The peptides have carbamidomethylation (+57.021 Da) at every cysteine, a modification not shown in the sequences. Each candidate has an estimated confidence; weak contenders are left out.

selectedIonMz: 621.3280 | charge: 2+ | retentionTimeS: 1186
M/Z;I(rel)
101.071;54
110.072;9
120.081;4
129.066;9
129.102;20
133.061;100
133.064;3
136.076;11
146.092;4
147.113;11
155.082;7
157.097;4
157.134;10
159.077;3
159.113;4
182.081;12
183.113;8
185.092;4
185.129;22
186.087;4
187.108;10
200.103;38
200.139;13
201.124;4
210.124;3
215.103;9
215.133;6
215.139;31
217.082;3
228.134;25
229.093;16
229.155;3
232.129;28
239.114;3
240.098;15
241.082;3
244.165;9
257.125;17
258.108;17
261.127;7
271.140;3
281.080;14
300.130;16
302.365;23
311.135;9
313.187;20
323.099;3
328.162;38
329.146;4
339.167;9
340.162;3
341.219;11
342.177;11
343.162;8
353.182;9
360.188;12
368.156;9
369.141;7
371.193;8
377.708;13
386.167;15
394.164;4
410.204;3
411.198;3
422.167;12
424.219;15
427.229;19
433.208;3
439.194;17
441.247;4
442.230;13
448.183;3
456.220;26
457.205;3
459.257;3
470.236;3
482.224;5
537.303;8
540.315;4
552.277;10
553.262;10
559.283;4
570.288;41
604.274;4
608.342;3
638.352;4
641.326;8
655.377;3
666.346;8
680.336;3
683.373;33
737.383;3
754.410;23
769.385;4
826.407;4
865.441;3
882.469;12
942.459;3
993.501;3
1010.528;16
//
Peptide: LAQEQIAQQVN, 0.99
Modified residues: none | Chemical formula: C52H88N16O19 | Matched intensity: 51% | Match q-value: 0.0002 | Protein's organism: Legionella pneumophila | Order not fixed by the main ion series: L1-A2
Ions assigned:
  101.071 immonium Q
  133.061 y1
  157.134 a2
  185.129 b2
  215.103 y2-NH3
  232.129 y2
  311.135 int AQE-H2O
  313.187 b3
  328.162 int AQQ
  329.146 int AQE
  342.177 y3-H2O
  343.162 y3-NH3
  353.182 int EQI-H2O
  360.188 y3
  368.156 int QEQ-H2O
  371.193 int EQI
  386.167 int QEQ
  424.219 b4-H2O
  427.229 int AQQV
  441.247 int QIAQ
  442.230 b4
  457.205 int AQEQ
  470.236 y4-H2O
  552.277 b5-H2O
  553.262 b5-NH3
  559.283 y5
  570.288 b5
  655.377 a6
  666.346 b6-NH3
  683.373 b6
  737.383 b7-NH3
  754.410 b7
  865.441 b8-NH3
  882.469 b8
  993.501 b9-NH3
  1010.528 b9

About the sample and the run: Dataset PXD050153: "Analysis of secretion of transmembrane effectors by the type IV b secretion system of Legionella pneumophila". Sample from Legionella pneumophila. Protein cleavage by trypsin. Instrument: Q Exactive; fragmentation: HCD.